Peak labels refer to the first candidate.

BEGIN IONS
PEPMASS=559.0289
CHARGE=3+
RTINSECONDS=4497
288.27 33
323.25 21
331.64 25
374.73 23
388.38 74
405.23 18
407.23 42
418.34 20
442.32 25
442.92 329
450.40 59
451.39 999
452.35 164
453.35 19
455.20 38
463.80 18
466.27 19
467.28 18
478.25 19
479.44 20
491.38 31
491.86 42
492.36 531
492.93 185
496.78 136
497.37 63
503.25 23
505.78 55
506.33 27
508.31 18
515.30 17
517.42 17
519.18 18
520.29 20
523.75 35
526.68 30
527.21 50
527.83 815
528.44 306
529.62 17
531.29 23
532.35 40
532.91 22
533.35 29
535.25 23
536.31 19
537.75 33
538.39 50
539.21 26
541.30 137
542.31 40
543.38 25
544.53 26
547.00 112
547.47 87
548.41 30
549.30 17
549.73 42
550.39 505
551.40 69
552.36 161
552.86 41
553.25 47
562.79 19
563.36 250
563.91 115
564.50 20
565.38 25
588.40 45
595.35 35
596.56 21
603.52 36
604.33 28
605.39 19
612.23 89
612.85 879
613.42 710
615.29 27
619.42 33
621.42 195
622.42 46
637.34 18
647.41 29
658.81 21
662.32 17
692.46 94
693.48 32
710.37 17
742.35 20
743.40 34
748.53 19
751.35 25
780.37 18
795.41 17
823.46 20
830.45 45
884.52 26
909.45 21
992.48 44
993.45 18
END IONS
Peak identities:
451.39	y1
550.39	y2
418.34	b1
563.36	b5^2
612.85	b6^2
452.35	y1+i
551.40	y2+i
Peptide: [+304.2071]-LMSGK[+304.2071]VK[+304.2071]
Certainty: tentative
Other contenders: [+304.2071]-M[+15.9949]VAAK[+304.2071]VK[+304.2071] (doubtful)
Observed mass: 1674.065 Da

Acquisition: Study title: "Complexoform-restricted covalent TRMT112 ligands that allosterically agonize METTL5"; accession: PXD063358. The origin of the sample is Homo sapiens. Conditions of this sample: strain: Ramos; material: cells; extract: streptavidin enrichment of probe-labelled proteins (protein-directed ABPP); method: TMT multiplex, MS3, Orbitrap; multiplexed conditions: DMSO or competitors FWG-1A, FWG-1B, FWG-2A, FWG-2B (50 µM, 3 h) followed by alkyne probes FWG-3A, FWG-3B, FWG-4A, FWG-4B (10 µM, 1 h); fraction: 09. The digest was prepared with trypsin. Which fragmentation method? CID. The fragment scans are low resolution (about ±0.5 m/z).